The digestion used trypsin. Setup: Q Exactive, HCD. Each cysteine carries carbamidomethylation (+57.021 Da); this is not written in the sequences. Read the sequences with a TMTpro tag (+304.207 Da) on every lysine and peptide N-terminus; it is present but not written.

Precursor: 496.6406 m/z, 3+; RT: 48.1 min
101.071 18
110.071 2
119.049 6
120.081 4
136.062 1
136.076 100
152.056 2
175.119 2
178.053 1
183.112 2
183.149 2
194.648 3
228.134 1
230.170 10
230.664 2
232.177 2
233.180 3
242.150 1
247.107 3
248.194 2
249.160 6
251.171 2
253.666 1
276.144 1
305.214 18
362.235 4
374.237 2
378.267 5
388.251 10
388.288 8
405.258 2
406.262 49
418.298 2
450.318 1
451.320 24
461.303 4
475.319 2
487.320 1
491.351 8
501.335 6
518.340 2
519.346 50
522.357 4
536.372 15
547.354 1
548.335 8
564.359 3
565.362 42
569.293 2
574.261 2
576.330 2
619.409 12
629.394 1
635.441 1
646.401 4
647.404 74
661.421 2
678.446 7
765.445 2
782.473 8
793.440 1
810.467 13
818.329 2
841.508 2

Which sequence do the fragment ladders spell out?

The precursor is at m/z 496.6406, its charge is 3+, and its neutral mass is 1486.900 Da.

y-ion series, C-terminus onward, starting at 19.018 (water plus a proton):
y1 451.320: +432.302 = K(+304.21)
y2 565.362: +114.042 = N
y3 678.446: +113.084 = L/I
y4 841.508: +163.062 = Y
Subtracting the last y ion from MH+: 646.40 = a gap that may be R + W, after taking off the terminal +304.21 (this step gives no order)

The b series goes from the N-terminus, and its starting value is a proton (1.007):
b1 406.262: +405.255 = T with the terminal +304.21
b2 519.346: +113.084 = L/I
b3 647.404: +128.058 = Q
b4 810.467: +163.063 = Y
Delta (MH+ - H2O - last b): 659.43 = a gap, left open

Calculated mass 1486.900 Da; matched peptide TLQYLNK. These steps cannot tell L from I.

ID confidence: 0.99
Peak identities: Imm-Q 101.071; Imm-Y 136.076; LN internal 228.134; LQ internal 242.150; tag ion 305.214; a1 378.267; b1 406.262; y1 451.320; a2 491.351; b2-H2O 501.335; b2 519.346; y2-H2O 547.354; y2-NH3 548.335; y2 565.362; a3 619.409; b3-H2O 629.394; b3 647.404; y3-NH3 661.421; y3 678.446; a4 782.473; b4-NH3 793.440; b4 810.467; y4 841.508